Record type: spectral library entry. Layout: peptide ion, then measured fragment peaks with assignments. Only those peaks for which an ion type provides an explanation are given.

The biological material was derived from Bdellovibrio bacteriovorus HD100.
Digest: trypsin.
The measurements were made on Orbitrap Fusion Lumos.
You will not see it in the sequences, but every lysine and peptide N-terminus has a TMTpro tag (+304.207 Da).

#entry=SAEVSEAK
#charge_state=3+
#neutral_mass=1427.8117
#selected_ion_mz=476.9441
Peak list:
MZ 217.082 INT 83 <int SE>
MZ 226.165 INT 26 <y1++>
MZ 305.213 INT 71 <tag ion>
MZ 392.247 INT 85 <b1>
MZ 435.290 INT 36 <a2>
MZ 445.275 INT 27 <b2-H2O>
MZ 451.320 INT 596 <y1>
MZ 463.284 INT 263 <b2>
MZ 522.357 INT 487 <y2>
MZ 564.331 INT 118 <a3>
MZ 592.326 INT 999 <b3>
MZ 633.389 INT 58 <y3-H2O>
MZ 651.399 INT 107 <y3>
MZ 663.397 INT 44 <a4>
MZ 691.394 INT 178 <b4>
MZ 720.422 INT 22 <y4-H2O>
MZ 738.431 INT 106 <y4>
MZ 760.417 INT 192 <b5-H2O>
MZ 778.425 INT 69 <b5>
MZ 907.466 INT 12 <b6>
//
Confidence: almost certain, 99%

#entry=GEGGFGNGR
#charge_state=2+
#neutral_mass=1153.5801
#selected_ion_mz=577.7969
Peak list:
MZ 232.140 INT 97 <y2>
MZ 305.215 INT 338 <tag ion>
MZ 329.157 INT 199 <y3-NH3>
MZ 346.183 INT 117 <y3>
MZ 362.235 INT 94 <b1>
MZ 386.180 INT 131 <y4-NH3>
MZ 403.204 INT 115 <y4>
MZ 463.287 INT 123 <a2>
MZ 491.278 INT 270 <b2>
MZ 569.288 INT 133 <precursor-NH3++>
MZ 605.323 INT 638 <b4>
MZ 607.294 INT 100 <y6>
MZ 647.286 INT 96 <y7-NH3>
MZ 664.317 INT 999 <y7>
MZ 724.394 INT 219 <a5>
MZ 752.389 INT 314 <b5>
MZ 809.408 INT 423 <b6>
//
Confidence: almost certain, 99%

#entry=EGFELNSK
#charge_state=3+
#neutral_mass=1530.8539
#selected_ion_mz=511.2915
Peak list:
MZ 120.081 INT 241 <immonium F>
MZ 228.134 INT 34 <int LN>
MZ 305.214 INT 109 <tag ion>
MZ 317.696 INT 41 <y3-H2O++>
MZ 434.256 INT 167 <b1>
MZ 451.320 INT 399 <y1>
MZ 491.278 INT 584 <b2>
MZ 520.342 INT 41 <y2-H2O>
MZ 538.353 INT 464 <y2>
MZ 610.353 INT 287 <a3>
MZ 620.338 INT 36 <b3-H2O>
MZ 634.383 INT 82 <y3-H2O>
MZ 635.370 INT 291 <y3-NH3>
MZ 638.348 INT 589 <b3>
MZ 652.396 INT 350 <y3>
MZ 739.396 INT 179 <a4>
MZ 748.451 INT 61 <y4-NH3>
MZ 767.389 INT 999 <b4>
MZ 880.475 INT 104 <b5>
//
Confidence: almost certain, 99%

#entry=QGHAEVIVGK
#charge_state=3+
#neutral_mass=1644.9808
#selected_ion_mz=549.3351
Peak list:
MZ 305.214 INT 215 <tag ion>
MZ 314.180 INT 605 <b3++>
MZ 349.698 INT 439 <b4++>
MZ 414.220 INT 999 <b5++>
MZ 451.320 INT 431 <y1>
MZ 463.754 INT 410 <b6++>
MZ 508.341 INT 328 <y2>
MZ 607.408 INT 327 <y3>
MZ 627.357 INT 71 <b3>
MZ 720.493 INT 66 <y4>
MZ 819.563 INT 55 <y5>
//
Confidence: almost certain, 99%